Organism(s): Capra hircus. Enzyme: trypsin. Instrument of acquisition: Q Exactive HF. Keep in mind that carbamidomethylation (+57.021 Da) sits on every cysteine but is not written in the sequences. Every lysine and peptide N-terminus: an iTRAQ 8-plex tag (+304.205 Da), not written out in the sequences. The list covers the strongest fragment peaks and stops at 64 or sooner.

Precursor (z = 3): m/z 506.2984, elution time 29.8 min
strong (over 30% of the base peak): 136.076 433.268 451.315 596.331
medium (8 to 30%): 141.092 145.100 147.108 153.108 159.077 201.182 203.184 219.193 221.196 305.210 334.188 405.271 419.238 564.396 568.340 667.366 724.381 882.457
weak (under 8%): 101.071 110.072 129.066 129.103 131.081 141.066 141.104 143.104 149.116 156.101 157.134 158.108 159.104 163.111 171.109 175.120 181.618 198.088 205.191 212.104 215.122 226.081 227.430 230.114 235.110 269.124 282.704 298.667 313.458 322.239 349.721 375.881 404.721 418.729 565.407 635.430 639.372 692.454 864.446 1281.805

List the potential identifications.
QYAGTGALK
Conf.: confident
Lower-ranked matches: none

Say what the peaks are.
- Q immonium, 101.071
- internal-AG, 129.066
- internal-GT-CO, 131.081
- Y immonium, 136.076
- internal-GT-H2O, 141.066
- internal-GT, 159.077
- y2²⁺, 282.704
- intact tag, 305.210
- a1, 405.271
- b1, 433.268
- y1, 451.315
- y2, 564.396
- a2, 568.340
- b2, 596.331
- y3, 635.430
- a3, 639.372
- b3, 667.366
- y4, 692.454
- b4, 724.381
- b6-H2O, 864.446
- b6, 882.457

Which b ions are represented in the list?
b1, b2, b3, b4 and b6.

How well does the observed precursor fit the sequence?
m/z (calc) = 506.3030; error = -9.0 ppm.

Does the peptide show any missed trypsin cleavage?
Missed sites: 0.